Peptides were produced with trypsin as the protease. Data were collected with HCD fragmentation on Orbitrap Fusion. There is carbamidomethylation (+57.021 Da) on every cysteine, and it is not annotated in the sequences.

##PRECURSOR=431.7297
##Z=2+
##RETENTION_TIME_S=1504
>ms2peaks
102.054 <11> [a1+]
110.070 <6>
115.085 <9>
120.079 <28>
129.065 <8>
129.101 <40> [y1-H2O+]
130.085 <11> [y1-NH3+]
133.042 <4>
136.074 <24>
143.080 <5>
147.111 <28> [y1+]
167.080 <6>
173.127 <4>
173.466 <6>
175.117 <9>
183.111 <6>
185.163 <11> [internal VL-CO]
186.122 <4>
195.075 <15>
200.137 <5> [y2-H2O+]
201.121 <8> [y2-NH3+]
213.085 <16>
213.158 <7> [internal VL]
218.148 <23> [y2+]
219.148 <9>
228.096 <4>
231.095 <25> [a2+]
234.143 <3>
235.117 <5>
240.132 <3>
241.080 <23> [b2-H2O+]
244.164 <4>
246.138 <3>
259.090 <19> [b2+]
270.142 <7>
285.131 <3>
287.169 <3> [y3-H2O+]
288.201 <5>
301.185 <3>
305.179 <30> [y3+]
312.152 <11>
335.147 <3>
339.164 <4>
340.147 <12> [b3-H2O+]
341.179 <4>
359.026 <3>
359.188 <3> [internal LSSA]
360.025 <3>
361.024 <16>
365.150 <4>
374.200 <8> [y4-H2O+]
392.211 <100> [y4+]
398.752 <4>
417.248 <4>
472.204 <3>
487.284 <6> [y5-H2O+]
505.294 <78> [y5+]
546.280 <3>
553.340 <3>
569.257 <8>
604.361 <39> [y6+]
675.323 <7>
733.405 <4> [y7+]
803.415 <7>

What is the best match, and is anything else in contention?
1) EEVLSSAK, 0.99

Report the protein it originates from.
Myosin-11-like isoform X1 (ROHU_015601, A0A498NNZ3), residues 1545 to 1552.

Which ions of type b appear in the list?
b2.

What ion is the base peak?
What appears at m/z 392.211 is y4+, namely the last 4 residues (SSAK), charge 1+.

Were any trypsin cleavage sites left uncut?
Missed cleavages: none.